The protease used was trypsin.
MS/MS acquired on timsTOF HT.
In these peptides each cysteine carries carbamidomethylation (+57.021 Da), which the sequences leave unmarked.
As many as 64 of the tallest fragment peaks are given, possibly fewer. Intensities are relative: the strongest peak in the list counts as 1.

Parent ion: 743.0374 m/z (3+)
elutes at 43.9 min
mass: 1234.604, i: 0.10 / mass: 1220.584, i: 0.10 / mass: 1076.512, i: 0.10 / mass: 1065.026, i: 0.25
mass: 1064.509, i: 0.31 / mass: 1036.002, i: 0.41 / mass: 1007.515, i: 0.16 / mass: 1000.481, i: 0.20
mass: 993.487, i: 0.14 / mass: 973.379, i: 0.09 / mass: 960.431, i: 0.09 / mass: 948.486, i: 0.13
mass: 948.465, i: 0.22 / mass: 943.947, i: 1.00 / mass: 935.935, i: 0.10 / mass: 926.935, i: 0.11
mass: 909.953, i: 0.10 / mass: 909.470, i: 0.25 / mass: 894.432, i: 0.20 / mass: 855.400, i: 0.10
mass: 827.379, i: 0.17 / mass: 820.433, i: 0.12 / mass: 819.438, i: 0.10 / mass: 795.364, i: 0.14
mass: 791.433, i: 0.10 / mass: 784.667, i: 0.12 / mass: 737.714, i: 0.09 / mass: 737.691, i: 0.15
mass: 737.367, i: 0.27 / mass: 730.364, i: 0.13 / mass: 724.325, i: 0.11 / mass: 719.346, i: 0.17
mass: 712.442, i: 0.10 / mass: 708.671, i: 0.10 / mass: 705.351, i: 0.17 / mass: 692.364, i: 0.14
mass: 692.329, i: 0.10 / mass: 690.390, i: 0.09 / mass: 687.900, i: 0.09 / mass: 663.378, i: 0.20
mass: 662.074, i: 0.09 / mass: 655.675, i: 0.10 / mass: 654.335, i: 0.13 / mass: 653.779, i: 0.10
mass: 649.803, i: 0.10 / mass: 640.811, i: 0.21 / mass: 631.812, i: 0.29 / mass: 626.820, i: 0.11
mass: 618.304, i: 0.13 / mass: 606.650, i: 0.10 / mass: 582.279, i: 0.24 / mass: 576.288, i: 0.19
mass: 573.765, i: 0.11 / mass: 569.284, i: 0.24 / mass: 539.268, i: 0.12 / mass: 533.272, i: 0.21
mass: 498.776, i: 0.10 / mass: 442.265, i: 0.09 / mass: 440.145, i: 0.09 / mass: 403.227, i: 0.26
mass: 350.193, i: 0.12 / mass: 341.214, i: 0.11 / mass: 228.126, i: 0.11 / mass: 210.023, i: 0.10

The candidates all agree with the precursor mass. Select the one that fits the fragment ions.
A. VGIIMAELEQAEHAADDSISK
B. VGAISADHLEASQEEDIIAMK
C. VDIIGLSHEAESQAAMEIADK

(B)

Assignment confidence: firm, 99%
Peaks accounted for: 690.39 y6, 819.44 y7, 948.47 y8, 1076.51 y9, 582.28 y10(2+), 1234.60 y11, 943.95 y17(2+), 1000.48 y18(2+), 1036.00 y19(2+), 1064.51 y20(2+), 341.21 b4, 993.49 b10, 576.29 b12(2+), 573.77 y10-NH3(2+), 730.36 y13-NH3(2+), 631.81 b13-NH3(2+), 737.37 precursor-NH3(3+)